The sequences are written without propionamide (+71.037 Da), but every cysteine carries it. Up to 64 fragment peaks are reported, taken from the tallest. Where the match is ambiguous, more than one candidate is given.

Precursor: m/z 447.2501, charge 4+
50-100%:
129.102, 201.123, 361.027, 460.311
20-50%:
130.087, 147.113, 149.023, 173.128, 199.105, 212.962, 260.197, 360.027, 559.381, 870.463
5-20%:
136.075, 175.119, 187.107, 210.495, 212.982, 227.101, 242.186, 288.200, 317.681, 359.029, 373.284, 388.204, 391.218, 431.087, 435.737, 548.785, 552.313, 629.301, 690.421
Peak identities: 147.113 = y1, 260.197 = y2, 373.284 = y3, 460.311 = y4, 559.381 = y5, 690.421 = y6, 242.186 = b2, 870.463 = b8, 435.737 = b8^2, 548.785 = b10^2, 129.102 = y1-H2O, 130.087 = y1-NH3
Ranked matches:
#1 LKDQDKAAPEMVSLLK	99%
Chemical formula: C78H136N20O25S | Calculated mass: 1784.9706 Da | Matched intensity: 46% | Cleavages seen: 8 of 15 | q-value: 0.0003 | From protein: Glutaryl-CoA dehydrogenase, mitochondrial (GCDH, Q2KHZ9) | Organism: Bos taurus | Observed mass: 1784.971 Da | Residues whose order the peaks leave open: L1-K2, D3-A8, P9-E10

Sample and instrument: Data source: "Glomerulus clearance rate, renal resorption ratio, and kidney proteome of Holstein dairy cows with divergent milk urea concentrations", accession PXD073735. organism=Bos taurus. Kidney cortex and medulla powder was lysed, separated by SDS-PAGE, and each lane cut into 10 slices for in-gel trypsin digestion. Peptides were run on EASY-nLC 1200 C18 nanoLC with a Q Exactive HF Orbitrap; slice data merged per animal. Experimental condition: strain: German Holstein; material: kidney cortex and medulla; medium: total mixed ration, 15% crude protein. Enzymatic digestion was performed using trypsin. MS instrument: Q Exactive HF.